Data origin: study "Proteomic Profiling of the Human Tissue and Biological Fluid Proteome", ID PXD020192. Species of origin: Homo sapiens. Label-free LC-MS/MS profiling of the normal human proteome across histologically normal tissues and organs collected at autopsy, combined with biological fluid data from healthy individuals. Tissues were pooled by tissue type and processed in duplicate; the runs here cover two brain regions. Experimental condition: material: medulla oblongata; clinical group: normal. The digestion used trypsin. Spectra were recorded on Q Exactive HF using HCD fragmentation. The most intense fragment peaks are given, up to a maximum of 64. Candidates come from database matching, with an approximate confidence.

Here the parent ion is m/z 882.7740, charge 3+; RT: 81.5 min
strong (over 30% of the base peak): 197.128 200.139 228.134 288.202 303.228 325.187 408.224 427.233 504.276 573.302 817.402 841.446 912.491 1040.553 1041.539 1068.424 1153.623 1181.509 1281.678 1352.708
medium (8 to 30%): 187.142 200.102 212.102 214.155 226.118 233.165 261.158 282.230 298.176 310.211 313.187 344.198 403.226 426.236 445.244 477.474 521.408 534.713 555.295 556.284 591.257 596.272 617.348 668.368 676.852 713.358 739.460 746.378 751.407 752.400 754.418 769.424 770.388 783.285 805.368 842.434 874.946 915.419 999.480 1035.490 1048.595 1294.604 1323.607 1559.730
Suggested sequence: SNH[Carbamidomethyl]EEEVADLLAQIQASHITVER
Est. probability: 45%
Competing matches: SNHE[Carbamidomethyl]EEVADLLAQIQASHITVER (5%); SNHEE[Carbamidomethyl]EVADLLAQIQASHITVER (5%); SNHEEE[Carbamidomethyl]VADLLAQIQASHITVER (5%)
Localization is not certain.
Measured neutral mass: 2645.300 Da
Peaks accounted for (best match):
313.187 → LAQ internal
403.226 → y3
504.276 → y4
534.713 → b9++
591.257 → b10++
754.418 → y6
783.285 → b6
841.446 → y7
912.491 → y8
1040.553 → y9
1068.424 → b9
1153.623 → y10
1181.509 → b10
1281.678 → y11
1294.604 → b11
1352.708 → y12